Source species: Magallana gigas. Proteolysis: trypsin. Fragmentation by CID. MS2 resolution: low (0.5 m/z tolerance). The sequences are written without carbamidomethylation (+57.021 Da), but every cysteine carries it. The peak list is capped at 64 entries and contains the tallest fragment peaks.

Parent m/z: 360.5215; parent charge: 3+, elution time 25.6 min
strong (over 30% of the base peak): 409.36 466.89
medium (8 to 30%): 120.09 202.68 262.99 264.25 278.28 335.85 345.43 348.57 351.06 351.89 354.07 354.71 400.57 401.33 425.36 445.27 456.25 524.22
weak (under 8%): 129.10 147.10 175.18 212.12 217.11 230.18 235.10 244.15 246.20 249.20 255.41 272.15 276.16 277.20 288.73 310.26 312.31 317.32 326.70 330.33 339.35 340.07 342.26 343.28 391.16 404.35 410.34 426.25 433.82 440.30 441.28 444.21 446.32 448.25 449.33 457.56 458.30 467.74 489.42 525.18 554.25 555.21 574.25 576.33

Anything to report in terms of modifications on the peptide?
None to report.

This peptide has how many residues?
Residue count: 9.

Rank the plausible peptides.
FDQLGDTRK 0.90

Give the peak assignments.
147.10 = y(1); 404.35 = y(3); 202.68 = y(3)^2; 576.33 = y(5); 345.43 = y(6)^2; 409.36 = y(7)^2; 466.89 = y(8)^2; 262.99 = b(2); 391.16 = b(3); 354.71 = p-H2O^3; 120.09 = F immonium

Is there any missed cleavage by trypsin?
1, located after R8.

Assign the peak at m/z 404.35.
The ion y(3) gives the peak at m/z 404.35; it corresponds to the last 3 residues (TRK), charge 1+.